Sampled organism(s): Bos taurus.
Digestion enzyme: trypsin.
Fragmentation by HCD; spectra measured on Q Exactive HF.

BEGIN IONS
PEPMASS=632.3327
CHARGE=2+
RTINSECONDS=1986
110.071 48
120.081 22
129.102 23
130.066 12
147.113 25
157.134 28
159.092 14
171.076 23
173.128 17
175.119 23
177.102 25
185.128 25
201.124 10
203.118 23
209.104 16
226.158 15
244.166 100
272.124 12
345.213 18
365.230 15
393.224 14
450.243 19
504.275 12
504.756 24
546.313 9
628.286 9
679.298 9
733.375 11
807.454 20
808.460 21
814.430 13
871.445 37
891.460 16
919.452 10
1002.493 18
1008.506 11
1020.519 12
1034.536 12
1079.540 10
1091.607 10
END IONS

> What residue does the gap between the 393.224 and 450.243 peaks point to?
The gap amounts to 57.019; the matching residue is glycine (G) at residue mass 57.021.

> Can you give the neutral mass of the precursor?
1262.651 Da; that is (m/z − 1.00728) times 2.

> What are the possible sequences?
ALAHGPWWTPK
Confidence: secure

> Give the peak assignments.
110.071 immonium H, 129.102 y1-H2O, 147.113 y1, 157.134 a2, 159.092 immonium W, 185.128 b2, 209.104 AH internal, 244.166 y2, 345.213 y3, 365.230 a4, 393.224 b4, 450.243 b5, 504.756 y8++, 733.375 b7, 814.430 y6, 871.445 y7, 891.460 a8, 919.452 b8, 1002.493 b9-H2O, 1008.506 y8, 1079.540 y9

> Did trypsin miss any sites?
Missed sites: 0.

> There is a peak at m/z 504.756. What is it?
Ion y8++ is the peak at m/z 504.756: the last 8 residues (HGPWWTPK), charge 2+.